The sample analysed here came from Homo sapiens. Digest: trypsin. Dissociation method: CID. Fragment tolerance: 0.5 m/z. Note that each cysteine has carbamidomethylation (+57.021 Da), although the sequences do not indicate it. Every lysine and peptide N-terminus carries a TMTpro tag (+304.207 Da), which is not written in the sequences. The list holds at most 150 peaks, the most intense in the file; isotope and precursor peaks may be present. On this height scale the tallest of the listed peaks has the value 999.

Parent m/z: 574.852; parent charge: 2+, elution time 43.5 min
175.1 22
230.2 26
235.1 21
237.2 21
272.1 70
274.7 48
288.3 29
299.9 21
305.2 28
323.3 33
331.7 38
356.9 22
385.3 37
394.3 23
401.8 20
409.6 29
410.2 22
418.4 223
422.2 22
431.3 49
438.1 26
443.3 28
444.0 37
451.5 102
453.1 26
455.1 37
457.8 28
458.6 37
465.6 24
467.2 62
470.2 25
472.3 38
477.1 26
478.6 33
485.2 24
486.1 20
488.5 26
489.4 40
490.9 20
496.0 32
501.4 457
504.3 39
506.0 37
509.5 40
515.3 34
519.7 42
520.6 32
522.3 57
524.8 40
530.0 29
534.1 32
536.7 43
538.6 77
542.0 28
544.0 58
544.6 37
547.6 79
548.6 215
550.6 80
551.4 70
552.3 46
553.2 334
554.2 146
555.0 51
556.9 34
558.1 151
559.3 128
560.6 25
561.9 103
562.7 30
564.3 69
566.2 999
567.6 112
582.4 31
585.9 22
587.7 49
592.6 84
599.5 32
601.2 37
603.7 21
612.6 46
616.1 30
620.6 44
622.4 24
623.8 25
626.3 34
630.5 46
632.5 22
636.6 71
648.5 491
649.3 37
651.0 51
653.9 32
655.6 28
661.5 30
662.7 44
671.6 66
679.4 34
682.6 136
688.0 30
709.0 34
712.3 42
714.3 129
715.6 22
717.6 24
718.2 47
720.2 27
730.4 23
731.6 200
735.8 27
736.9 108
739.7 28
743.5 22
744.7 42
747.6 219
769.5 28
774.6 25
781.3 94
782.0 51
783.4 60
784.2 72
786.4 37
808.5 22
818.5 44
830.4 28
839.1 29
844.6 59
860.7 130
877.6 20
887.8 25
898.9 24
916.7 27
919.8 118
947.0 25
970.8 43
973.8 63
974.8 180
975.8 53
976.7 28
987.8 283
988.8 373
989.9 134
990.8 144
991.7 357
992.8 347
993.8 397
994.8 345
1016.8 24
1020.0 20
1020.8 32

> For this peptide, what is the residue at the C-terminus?
R (arginine).

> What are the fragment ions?
501.4 is y4, 731.6 is y6 +TE, 418.4 is b1 +L, 648.5 is b3 +TE, 747.6 is b4 +V, 860.7 is b5 +L, 974.8 is b6 +N, 620.6 is a3, 566.2 is precursor-H2O²⁺, 975.8 is b6 M+1

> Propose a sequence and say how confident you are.
LTEVLNR
How sure: very likely, 95%
Also possible: none found

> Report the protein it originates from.
tRNA (32-2'-O)-methyltransferase regulator THADA (THADA, Q6YHU6), residues 1119 to 1125; it is shared, with other genes numbering 1.

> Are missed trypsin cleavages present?
Zero.